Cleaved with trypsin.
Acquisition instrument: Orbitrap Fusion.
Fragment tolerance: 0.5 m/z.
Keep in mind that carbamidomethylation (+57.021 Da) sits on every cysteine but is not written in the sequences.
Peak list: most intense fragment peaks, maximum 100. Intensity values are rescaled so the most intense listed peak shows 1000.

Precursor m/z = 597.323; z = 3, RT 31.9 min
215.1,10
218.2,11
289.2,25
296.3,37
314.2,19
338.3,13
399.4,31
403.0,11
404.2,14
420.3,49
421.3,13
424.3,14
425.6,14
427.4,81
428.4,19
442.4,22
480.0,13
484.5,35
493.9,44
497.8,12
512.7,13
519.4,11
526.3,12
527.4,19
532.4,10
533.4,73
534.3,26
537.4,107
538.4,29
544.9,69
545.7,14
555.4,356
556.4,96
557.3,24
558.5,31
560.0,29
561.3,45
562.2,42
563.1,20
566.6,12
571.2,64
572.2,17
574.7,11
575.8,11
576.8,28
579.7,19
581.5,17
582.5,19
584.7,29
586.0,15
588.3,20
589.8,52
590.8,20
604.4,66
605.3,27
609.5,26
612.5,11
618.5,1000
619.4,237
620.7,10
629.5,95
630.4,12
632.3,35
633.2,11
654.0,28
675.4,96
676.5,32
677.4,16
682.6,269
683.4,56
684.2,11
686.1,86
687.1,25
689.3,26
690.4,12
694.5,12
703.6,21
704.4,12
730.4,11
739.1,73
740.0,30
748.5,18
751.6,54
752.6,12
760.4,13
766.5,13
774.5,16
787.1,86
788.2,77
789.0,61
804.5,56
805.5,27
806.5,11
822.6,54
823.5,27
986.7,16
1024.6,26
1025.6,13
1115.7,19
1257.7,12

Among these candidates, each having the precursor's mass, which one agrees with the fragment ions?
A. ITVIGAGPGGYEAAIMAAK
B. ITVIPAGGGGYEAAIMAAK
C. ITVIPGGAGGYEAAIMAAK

Option A: ITVIGAGPGGYEAAIMAAK. A count of matched b and y ions gives 28 for A, 23 for B and 26 for C.

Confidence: secure, 99%
Peak annotations: 289.2 [y3]; 420.3 [y4]; 533.4 [y5]; 604.4 [y6]; 675.4 [y7]; 804.5 [y8]; 1024.6 [y10]; 589.8 [y12(2+)]; 618.5 [y13(2+)]; 654.0 [y14(2+)]; 682.6 [y15(2+)]; 739.1 [y16(2+)]; 427.4 [b4]; 555.4 [b6]; 493.9 [b11(2+)]; 558.5 [b12(2+)]; 629.5 [b14(2+)]; 686.1 [b15(2+)]; 751.6 [b16(2+)]; 787.1 [b17(2+)]; 822.6 [b18(2+)]; 296.3 [b3-H2O]; 537.4 [b6-H2O]; 421.3 [y4+i]; 428.4 [b4+i]; 534.3 [y5+i]; 538.4 [b6-H2O+i]; 556.4 [b6+i]; 605.3 [y6+i]; 676.5 [y7+i]; 1025.6 [y10+i]